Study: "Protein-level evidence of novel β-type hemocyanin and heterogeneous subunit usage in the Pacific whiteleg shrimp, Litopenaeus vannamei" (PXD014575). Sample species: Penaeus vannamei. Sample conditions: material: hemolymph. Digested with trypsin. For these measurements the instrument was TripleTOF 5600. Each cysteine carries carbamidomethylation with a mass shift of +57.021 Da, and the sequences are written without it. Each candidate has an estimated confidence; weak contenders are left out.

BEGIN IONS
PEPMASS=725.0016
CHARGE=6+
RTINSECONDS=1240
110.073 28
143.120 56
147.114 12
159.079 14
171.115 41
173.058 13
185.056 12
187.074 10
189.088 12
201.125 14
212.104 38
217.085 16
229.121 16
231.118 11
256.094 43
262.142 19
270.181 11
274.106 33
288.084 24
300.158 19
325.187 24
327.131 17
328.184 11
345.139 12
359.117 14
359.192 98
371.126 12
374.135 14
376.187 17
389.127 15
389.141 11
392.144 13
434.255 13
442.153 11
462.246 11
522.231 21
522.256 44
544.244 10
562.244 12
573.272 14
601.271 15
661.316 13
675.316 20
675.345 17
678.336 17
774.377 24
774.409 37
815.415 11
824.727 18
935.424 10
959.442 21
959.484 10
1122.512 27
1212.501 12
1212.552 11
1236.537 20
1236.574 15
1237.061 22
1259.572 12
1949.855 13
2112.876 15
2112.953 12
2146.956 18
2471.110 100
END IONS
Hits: {"GLEFDLVVAVTDGDADSAVPNLHENTEYNHYGSHGVYPDK": "probable"}
Modified residues: none
Elemental formula: C191H278N50O67
Monoisotopic mass: 4343.9883 Da
Error: -5.1 ppm
Intensity explained: 77%
Bonds covered: 17 of 39
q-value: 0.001
Measured neutral mass: 4343.966 Da
Ion assignments:
110.073,imm. H
143.120,a2
147.114,y1
159.079,internal-SA
171.115,b2
173.058,internal-DG
187.074,internal-DA
189.088,internal-TD-CO
201.125,internal-VT
212.104,internal-PN
217.085,internal-TD
229.121,internal-DL
256.094,internal-TDG-H2O
262.142,y2
270.181,internal-VVA
274.106,internal-TDG
288.084,internal-DGD
300.158,b3
325.187,internal-PNL
327.131,internal-ENT-H2O
328.184,internal-DLV
345.139,internal-ENT
359.117,internal-DGDA
359.192,y3
374.135,internal-EFD-H2O
376.187,internal-FDL
389.127,internal-TDGD
392.144,internal-EFD
462.246,internal-PNLH
522.256,y4
544.244,b5-H2O
562.244,b5
661.316,y6-NH3
675.345,b6
678.336,y6
774.409,b7
815.415,y7
959.442,y9
1122.512,y10
1259.572,y11
1949.855,y36 2+
2146.956,y18
2471.110,y21